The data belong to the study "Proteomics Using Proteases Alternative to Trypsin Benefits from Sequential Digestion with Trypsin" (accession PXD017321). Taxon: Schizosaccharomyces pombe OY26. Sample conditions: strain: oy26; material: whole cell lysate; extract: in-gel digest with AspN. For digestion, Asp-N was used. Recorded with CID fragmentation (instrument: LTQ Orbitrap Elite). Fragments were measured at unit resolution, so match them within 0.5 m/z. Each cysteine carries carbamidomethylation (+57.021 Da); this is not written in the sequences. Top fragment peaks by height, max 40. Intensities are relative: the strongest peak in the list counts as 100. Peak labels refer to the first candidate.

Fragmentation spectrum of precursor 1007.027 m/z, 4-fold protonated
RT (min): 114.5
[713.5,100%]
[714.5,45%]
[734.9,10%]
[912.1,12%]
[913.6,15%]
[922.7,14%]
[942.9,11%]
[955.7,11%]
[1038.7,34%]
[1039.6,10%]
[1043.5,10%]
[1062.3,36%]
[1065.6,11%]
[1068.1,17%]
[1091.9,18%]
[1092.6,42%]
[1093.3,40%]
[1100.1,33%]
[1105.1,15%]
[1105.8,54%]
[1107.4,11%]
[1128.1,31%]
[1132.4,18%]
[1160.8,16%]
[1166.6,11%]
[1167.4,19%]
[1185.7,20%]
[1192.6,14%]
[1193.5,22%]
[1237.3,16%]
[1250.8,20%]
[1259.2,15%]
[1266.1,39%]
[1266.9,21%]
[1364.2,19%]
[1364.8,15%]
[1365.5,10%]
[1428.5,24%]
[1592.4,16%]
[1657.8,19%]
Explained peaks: y7 713.5, y9 913.6, y20 2+ 1091.9, y21 2+ 1128.1, y23 2+ 1266.1, b23 2+ 1364.2, b26 3+ 1038.7, b28 3+ 1105.1, b11-H2O 1364.8, b19 2+ or a9 1166.6, y7 isotope 714.5
Best hit: DYYLKRELLMGIFEAGFERPSPIQEESIPIALSGR, 60%
Precursor neutral mass: 4024.079 Da